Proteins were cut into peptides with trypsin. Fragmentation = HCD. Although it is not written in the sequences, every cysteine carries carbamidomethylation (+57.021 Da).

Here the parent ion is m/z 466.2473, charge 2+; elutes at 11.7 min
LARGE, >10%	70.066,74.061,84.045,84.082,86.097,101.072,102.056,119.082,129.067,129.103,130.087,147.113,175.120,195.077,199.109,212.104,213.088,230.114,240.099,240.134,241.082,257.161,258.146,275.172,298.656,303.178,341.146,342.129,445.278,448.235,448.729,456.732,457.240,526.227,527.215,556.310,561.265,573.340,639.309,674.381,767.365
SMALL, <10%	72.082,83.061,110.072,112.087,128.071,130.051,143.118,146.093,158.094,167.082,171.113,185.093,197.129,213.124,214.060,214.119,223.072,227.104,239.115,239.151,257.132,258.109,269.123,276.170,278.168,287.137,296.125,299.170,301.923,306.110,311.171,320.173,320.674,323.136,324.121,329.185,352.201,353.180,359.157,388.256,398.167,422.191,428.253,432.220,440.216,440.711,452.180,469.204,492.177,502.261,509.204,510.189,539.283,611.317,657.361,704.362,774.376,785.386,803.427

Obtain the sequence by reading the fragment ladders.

Precursor: m/z 466.2473; charge: 2+; neutral mass: 930.480 Da.

y series, read from the C-terminus, beginning at water plus a proton (19.018):
y1 147.113: +128.095 = K
y2 275.172: +128.059 = Q
y3 388.256: +113.084 = L/I
y4 445.278: +57.022 = G
y5 573.340: +128.062 = Q
y6 674.381: +101.041 = T
y7 803.427: +129.046 = E
Final y -> MH+: 128.06 = Q

b series (read from the N-terminus; start 1.007, a proton):
b2 258.109: +257.102 = a gap that fits A + W, or C(+57.02) + P, or E + Q (order open)
b3 359.157: +101.048 = T
b(n) 785.386: +426.229 = a gap, left open
Last b -> MH+ - H2O (whole peptide): 128.09 = K

The peptide comes out as QETQGLQK, calculated mass 930.477 Da. The mass differences alone cannot distinguish L from I.

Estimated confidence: 0.99
Assigned peaks: immonium T at 74.061, immonium E-H2O at 84.045, immonium K-NH3 at 84.082, immonium L/I at 86.097, a1 at 101.072, immonium E at 102.056, y1-H2O at 129.103, y1-NH3 at 130.087, int. GL-CO at 143.118, y1 at 147.113, int. GL at 171.113, a2 at 230.114, b2-H2O at 240.099, b2-NH3 at 241.082, y2-H2O at 257.161, b2 at 258.109, y2-NH3 at 258.146, int. TQG-H2O at 269.123, y2 at 275.172, int. TQG at 287.137, int. QGL at 299.170, y6-NH3++ at 329.185, b3-H2O at 341.146, b3-NH3 at 342.129, b3 at 359.157, y3 at 388.256, y4-NH3 at 428.253, y4 at 445.278, p-H2O++ at 457.240, b4-H2O at 469.204, b5-H2O at 526.227, b5-NH3 at 527.215, y5-NH3 at 556.310, y5 at 573.340, b6-H2O at 639.309, y6-NH3 at 657.361, y6 at 674.381, b7-H2O at 767.365, b7 at 785.386, y7 at 803.427